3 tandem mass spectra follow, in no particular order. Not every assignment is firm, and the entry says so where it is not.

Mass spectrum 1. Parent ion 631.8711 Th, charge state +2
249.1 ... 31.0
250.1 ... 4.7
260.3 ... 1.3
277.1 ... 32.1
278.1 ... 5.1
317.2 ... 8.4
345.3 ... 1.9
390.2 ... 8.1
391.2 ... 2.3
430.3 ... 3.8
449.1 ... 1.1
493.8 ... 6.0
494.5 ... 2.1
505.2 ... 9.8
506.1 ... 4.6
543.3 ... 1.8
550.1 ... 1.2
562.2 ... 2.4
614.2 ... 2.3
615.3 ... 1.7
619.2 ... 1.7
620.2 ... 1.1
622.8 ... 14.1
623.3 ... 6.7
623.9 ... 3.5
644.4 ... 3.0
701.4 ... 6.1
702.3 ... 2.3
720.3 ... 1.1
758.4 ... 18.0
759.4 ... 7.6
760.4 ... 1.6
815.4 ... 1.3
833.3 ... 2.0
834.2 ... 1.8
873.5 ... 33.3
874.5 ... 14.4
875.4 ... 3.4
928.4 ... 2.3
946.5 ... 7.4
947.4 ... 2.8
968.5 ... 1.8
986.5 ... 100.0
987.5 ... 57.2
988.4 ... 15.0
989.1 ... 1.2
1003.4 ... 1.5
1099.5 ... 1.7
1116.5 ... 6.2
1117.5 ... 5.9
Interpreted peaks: 543.3 b5; 644.4 b6 +T; 1116.5 b10; 986.5 b9-NH3; 622.8 p-H2O++; 987.5 b9-NH3 M+1
Suggested sequence: NVTEVTLFVLK
Confidence: 95%
Not ruled out: none in contention

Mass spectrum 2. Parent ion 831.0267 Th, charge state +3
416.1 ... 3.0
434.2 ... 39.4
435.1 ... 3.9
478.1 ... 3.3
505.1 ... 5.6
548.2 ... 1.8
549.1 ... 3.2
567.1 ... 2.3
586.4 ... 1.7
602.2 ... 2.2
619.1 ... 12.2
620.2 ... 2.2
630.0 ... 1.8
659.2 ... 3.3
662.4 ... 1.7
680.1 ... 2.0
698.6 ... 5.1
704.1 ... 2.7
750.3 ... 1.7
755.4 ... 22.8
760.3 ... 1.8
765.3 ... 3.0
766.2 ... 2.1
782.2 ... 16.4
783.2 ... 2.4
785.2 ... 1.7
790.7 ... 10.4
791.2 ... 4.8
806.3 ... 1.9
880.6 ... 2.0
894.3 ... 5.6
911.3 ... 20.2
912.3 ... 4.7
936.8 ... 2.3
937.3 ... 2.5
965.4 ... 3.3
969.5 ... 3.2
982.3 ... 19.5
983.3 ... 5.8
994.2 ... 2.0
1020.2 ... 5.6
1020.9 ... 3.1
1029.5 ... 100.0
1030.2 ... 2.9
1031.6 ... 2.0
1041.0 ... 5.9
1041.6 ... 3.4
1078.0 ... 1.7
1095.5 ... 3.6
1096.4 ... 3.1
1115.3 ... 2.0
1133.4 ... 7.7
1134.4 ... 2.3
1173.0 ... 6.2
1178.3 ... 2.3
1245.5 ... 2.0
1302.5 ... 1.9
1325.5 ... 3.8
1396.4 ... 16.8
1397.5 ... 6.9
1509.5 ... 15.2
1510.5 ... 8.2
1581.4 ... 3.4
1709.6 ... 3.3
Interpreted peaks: 434.2 y4; 505.1 y5 +A; 619.1 y6 +N; 782.2 y7 +Y; 911.3 y8 +E; 982.3 y9 +A; 1095.5 y10 +I; 704.1 b5; 1178.3 b9; 1325.5 b10 +F; 1396.4 b11 +A; 698.6 b11++; 1509.5 b12 +I; 755.4 b12++; 790.7 b13++ +A; 1709.6 b14 +E; 936.8 b15++ +Y; 1029.5 b17++ +NA; 1173.0 b20++ +PCS; 416.1 y4-H2O; 602.2 y6-NH3; 765.3 y7-NH3; 965.4 y9-NH3; 435.1 y4 M+1; 620.2 y6 M+1; 783.2 y7 M+1; 912.3 y8 M+1; 983.3 y9 M+1; 1096.4 y10 M+1; 1397.5 b11 M+1; 1510.5 b12 M+1
Suggested sequence: VYDYYETDEFAIAEYNAPCSK
Confidence: 99%
Not ruled out: none in contention

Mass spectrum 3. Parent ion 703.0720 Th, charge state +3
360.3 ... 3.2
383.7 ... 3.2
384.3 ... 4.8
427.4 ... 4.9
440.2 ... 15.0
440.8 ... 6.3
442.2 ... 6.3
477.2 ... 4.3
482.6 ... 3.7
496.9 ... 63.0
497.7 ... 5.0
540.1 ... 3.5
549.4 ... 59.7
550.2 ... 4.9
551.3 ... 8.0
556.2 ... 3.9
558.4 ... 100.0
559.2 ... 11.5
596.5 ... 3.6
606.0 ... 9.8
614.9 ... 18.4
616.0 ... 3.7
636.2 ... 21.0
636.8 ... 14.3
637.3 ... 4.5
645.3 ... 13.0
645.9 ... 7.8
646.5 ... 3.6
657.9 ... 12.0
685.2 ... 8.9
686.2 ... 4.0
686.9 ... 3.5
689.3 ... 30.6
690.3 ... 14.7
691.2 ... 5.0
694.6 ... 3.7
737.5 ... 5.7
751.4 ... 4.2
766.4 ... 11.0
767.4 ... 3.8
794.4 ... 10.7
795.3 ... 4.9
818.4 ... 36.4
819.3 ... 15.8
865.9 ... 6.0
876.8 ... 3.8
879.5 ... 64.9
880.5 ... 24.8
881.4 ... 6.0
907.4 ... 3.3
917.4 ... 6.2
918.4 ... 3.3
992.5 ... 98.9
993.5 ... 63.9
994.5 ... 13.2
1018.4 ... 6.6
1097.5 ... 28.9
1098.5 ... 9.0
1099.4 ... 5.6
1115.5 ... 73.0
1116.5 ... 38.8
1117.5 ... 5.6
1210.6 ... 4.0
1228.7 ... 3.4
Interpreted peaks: 1115.5 y10; 558.4 y10++; 1228.7 y11 +L; 614.9 y11++; 879.5 b7; 440.2 b7++; 992.5 b8 +L; 496.9 b8++; 606.0 y11-H2O++; 645.3 b11-H2O++; 766.4 b13-NH3++ or b13-H2O++; 993.5 b8 M+1; 1116.5 y10 M+1
Suggested sequence: ALYRNM[+15.9949]NLDSLLKLSVLK
Confidence: 80%
Not ruled out: none in contention

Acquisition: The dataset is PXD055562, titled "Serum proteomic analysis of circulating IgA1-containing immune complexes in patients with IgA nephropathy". Organism of origin: Homo sapiens. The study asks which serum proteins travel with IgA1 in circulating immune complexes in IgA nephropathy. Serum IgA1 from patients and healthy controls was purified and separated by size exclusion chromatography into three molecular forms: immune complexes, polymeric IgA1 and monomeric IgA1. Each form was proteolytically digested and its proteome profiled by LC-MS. Digestion enzyme: trypsin. MS/MS acquired on LTQ Orbitrap Velos. Fragment m/z values are accurate only to about 0.5.